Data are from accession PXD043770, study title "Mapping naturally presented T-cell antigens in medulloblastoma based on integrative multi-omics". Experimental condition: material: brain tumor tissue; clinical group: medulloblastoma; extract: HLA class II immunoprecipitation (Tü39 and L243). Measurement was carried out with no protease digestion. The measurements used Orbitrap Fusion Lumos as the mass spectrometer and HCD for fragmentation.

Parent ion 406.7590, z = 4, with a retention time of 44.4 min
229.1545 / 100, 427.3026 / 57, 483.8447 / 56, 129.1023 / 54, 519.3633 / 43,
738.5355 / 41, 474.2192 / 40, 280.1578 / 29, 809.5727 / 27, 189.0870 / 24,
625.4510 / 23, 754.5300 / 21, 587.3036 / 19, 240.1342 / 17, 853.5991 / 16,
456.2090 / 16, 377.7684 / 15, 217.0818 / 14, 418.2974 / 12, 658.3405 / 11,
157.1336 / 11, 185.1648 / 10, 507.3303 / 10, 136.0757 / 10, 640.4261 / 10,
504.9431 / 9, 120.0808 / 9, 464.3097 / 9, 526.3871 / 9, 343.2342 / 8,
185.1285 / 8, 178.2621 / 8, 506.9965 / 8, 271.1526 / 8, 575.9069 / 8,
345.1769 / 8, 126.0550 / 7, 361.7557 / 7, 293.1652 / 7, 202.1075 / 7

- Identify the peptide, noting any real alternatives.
  SEKELALVKRLKPL (0.99)

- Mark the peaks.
  y(2)+ (229.15), y(6)+ (754.53), y(6)++ (377.77), y(7)+ (853.60), y(7)++ (427.30), y(8)++ (483.84), y(9)++ (519.36), y(10)++ (575.91), y(11)++ (640.43), b(2)+ (217.08), b(3)+ (345.18), b(4)+ (474.22), b(5)+ (587.30), b(6)+ (658.34), b(4)-H2O+ (456.21), a(2)+ (189.09), int. LA-CO (157.13), int. LA (185.13)

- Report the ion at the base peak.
  The signal at m/z 229.1545 corresponds to y(2)+, namely the last 2 residues (PL), charge 1+.

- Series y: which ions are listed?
  y2, y6, y7, y8, y9, y10 and y11.

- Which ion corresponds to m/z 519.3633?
  At m/z 519.3633 the ion is y(9)++, which denotes the last 9 residues (ALVKRLKPL), charge 2+.

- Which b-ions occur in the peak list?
  b2, b3, b4, b5 and b6.